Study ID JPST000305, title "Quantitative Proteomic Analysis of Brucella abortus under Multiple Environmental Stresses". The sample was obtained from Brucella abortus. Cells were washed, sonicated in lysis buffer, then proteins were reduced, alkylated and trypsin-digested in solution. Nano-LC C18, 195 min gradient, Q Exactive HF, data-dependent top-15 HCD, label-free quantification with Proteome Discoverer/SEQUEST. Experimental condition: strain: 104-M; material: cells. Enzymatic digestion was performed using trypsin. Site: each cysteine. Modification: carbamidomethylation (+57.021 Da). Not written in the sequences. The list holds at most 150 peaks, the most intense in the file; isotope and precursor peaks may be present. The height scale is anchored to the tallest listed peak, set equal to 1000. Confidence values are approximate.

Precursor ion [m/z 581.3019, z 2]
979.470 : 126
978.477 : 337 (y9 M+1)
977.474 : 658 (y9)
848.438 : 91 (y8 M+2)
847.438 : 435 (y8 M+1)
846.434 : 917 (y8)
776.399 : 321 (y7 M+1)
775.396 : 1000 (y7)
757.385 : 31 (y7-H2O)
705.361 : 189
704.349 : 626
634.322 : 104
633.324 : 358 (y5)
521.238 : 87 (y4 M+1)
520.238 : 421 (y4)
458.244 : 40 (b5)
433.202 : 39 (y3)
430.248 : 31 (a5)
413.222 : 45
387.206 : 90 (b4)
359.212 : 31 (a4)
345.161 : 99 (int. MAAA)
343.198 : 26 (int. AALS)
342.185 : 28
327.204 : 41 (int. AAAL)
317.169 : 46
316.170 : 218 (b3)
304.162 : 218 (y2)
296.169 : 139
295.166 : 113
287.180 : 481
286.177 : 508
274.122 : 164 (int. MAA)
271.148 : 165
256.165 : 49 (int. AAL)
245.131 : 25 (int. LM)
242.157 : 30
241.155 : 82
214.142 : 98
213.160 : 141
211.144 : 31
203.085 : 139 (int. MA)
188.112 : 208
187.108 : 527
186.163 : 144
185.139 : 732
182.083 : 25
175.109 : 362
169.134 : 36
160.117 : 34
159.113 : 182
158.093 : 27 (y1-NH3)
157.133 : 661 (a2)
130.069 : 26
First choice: ALMAAALSEER
Assignment confidence: 99%
Modified residues: none
Elemental formula: C48H84N14O17S
Theoretical neutral mass: 1160.5860 Da
Precursor mass error: +2.8 ppm
Intensity explained: 56%
Source protein: Nickel import system ATP-binding protein NikD (BruAb2_0688, Q577T9)
Position in protein: 521-531
Precursor neutral mass: 1160.589 Da
Order not fixed by the main ion series: A1-L2, E10-R11